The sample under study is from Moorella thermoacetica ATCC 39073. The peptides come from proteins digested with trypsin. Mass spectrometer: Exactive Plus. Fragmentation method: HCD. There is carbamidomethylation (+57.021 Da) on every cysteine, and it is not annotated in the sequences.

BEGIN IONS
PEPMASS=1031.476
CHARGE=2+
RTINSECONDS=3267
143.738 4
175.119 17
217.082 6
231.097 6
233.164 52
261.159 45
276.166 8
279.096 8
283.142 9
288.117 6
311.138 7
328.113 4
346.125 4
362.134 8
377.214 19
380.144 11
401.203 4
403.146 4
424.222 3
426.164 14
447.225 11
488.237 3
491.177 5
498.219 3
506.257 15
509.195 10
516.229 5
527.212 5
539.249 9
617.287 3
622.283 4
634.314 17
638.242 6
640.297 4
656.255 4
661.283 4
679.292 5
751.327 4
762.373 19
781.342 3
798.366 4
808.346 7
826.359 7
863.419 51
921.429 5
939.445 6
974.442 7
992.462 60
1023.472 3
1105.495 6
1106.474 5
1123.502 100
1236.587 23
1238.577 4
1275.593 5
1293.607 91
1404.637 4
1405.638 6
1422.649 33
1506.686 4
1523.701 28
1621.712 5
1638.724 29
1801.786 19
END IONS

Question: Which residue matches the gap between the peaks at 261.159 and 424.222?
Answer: The interval measures 163.063 and matches tyrosine (Y), residue mass 163.063.

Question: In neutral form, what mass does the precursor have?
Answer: Mass (neutral) 2060.937 Da, computed as (m/z − 1.00728) × 2.

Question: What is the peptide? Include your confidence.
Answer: IFYDTEGLMETQQETTR
Chance of being right: 0.99

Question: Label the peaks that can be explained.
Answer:
* 1123.50 = y9+
* 1293.61 = y11+
* 992.46 = y8+
* 233.16 = a2+
* 863.42 = y7+
* 261.16 = b2+
* 1422.65 = y12+
* 1638.72 = y14+
* 1523.70 = y13+
* 1236.59 = y10+
* 1801.79 = y15+
* 377.21 = y3+
* 762.37 = y6+
* 175.12 = y1+
* 634.31 = y5+
* 506.26 = y4+
* 426.16 = internal FYD
* 380.14 = internal YDT
* 539.25 = b4+
* 283.14 = internal FY-CO
* 279.10 = internal YD
* 276.17 = y2+
* 362.13 = internal MET
* 826.36 = b7+
* 311.14 = internal FY
* 808.35 = b7-H2O+
* 974.44 = y8-H2O+
* 231.10 = internal TE
* 217.08 = internal DT
* 288.12 = internal TEG
* 939.45 = b8+
* 1105.50 = y9-H2O+
* 1405.64 = y12-H2O+ isotope
* 1106.47 = y9-NH3+
* 921.43 = b8-H2O+
* 527.21 = internal FYDT
* 1621.71 = y14-NH3+
* 1275.59 = y11-H2O+
* 1404.64 = y12-H2O+
* 403.15 = internal DTEG
* 401.20 = internal TEGL
* 751.33 = b6-H2O+
* 622.28 = b5-H2O+
* 328.11 = internal DTE-H2O
* 346.13 = internal DTE
* 640.30 = b5+
* 798.37 = a7+
* 424.22 = b3+
* 617.29 = y5-NH3+

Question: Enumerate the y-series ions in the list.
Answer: y1, y2, y3, y4, y5, y6, y7, y8, y9, y10, y11, y12, y13, y14 and y15.